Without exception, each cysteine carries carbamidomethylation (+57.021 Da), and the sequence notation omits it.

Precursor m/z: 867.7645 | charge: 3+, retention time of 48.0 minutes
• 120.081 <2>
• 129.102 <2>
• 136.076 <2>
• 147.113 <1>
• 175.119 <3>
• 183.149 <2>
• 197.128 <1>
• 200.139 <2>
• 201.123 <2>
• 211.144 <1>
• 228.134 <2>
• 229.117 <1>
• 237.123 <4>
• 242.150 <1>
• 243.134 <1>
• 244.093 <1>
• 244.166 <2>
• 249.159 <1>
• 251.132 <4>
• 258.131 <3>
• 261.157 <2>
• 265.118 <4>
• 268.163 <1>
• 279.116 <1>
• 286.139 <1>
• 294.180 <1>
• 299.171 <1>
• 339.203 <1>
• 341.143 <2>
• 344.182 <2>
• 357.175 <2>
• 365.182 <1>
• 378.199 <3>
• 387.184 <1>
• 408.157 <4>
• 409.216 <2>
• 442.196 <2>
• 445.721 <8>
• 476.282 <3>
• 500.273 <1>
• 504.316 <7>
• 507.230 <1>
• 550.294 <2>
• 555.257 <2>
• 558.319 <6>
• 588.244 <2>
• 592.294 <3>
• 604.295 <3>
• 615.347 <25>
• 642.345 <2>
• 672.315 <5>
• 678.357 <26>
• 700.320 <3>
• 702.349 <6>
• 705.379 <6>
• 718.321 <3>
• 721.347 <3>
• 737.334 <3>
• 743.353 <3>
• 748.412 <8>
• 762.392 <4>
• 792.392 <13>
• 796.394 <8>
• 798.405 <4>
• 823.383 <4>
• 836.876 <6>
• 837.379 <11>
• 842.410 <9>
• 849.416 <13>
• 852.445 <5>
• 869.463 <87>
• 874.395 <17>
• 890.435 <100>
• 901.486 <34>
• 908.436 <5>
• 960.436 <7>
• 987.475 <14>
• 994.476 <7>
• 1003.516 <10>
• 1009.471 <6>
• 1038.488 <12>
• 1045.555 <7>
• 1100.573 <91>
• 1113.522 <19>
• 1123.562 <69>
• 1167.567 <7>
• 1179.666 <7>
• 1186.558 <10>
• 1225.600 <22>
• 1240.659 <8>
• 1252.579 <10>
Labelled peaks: y8 at 890.435, b11 at 1100.573, y6 at 678.357, b9 at 874.395, b10 at 987.475, y9 at 1003.516, y8^2 at 445.721, y1 at 175.119, b8 at 743.353, y4 at 550.294, int(DQP) at 341.143, immonium F at 120.081, int(AGEV) at 357.175, b3 at 242.150, int(LSAD) at 387.184, int(QPL) at 339.203, int(DGA) at 244.093, int(GEV) at 286.139
ID: LAGEVSEGMILSADQPLPDGAEFVR - high
Modified residues: none
Theoretical neutral mass: 2600.2792 Da
Bonds covered: 10 of 24
Protein: tRNA-binding domain-containing protein (PPAR00522_LOCUS13356, A0A7S0YII0)
Location: 164-188

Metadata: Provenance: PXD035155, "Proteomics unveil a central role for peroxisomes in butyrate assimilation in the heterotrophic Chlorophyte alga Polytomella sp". Sample: Polytomella sp. SAG 198.80. Digestion of the proteins employed trypsin. Spectrometer: Q Exactive HF.